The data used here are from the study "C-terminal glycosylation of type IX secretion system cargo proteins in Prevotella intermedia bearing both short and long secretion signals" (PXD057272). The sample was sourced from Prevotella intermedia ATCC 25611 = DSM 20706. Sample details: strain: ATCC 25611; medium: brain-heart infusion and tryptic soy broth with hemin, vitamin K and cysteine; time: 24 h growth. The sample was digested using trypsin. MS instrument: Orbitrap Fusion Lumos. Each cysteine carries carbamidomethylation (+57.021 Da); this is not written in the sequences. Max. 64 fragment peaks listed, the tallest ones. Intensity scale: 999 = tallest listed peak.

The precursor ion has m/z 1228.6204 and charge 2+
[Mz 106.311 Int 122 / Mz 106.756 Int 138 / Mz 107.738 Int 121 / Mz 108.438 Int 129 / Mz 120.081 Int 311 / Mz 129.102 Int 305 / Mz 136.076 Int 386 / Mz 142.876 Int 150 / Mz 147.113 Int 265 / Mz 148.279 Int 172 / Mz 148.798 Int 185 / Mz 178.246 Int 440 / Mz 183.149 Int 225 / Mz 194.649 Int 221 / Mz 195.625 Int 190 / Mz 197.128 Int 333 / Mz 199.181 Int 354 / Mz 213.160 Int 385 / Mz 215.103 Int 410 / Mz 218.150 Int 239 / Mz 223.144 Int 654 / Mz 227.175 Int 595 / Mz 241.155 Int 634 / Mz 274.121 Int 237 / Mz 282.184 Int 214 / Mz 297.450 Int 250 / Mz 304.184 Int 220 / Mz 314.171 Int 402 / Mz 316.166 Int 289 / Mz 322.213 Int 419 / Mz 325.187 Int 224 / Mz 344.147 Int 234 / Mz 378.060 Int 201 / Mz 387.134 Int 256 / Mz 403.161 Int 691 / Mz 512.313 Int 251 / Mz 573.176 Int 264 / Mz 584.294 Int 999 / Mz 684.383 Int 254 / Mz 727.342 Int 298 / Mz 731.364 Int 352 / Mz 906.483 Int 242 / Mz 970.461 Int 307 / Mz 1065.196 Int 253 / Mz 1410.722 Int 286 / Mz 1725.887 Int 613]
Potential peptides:
1. [+26.0157]-ITVEDFPAFILVDDKGNDFFK: 0.40
Annotated peaks:
[Mz 106.311 Int 122 "unknown" / Mz 106.756 Int 138 "unknown" / Mz 107.738 Int 121 "unknown" / Mz 108.438 Int 129 "unknown" / Mz 120.081 Int 311 "immonium F" / Mz 129.102 Int 305 "y1-H2O" / Mz 136.076 Int 386 "unknown" / Mz 142.876 Int 150 "unknown" / Mz 147.113 Int 265 "y1" / Mz 148.279 Int 172 "unknown" / Mz 148.798 Int 185 "unknown" / Mz 178.246 Int 440 "unknown" / Mz 183.149 Int 225 "unknown" / Mz 194.649 Int 221 "unknown" / Mz 195.625 Int 190 "unknown" / Mz 197.128 Int 333 "unknown" / Mz 199.181 Int 354 "unknown" / Mz 213.160 Int 385 "a2" / Mz 215.103 Int 410 "unknown" / Mz 218.150 Int 239 "unknown" / Mz 223.144 Int 654 "b2-H2O" / Mz 227.175 Int 595 "unknown" / Mz 241.155 Int 634 "b2" / Mz 274.121 Int 237 "unknown" / Mz 282.184 Int 214 "unknown" / Mz 297.450 Int 250 "unknown" / Mz 304.184 Int 220 "unknown" / Mz 314.171 Int 402 "unknown" / Mz 316.166 Int 289 "FPA internal" / Mz 322.213 Int 419 "b3-H2O" / Mz 325.187 Int 224 "unknown" / Mz 344.147 Int 234 "VED internal" / Mz 378.060 Int 201 "unknown" / Mz 387.134 Int 256 "unknown" / Mz 403.161 Int 691 "unknown" / Mz 512.313 Int 251 "unknown" / Mz 573.176 Int 264 "unknown" / Mz 584.294 Int 999 "b5" / Mz 684.383 Int 254 "unknown" / Mz 727.342 Int 298 "y6" / Mz 731.364 Int 352 "b6" / Mz 906.483 Int 242 "unknown" / Mz 970.461 Int 307 "y8" / Mz 1065.196 Int 253 "unknown" / Mz 1410.722 Int 286 "y12" / Mz 1725.887 Int 613 "y15"]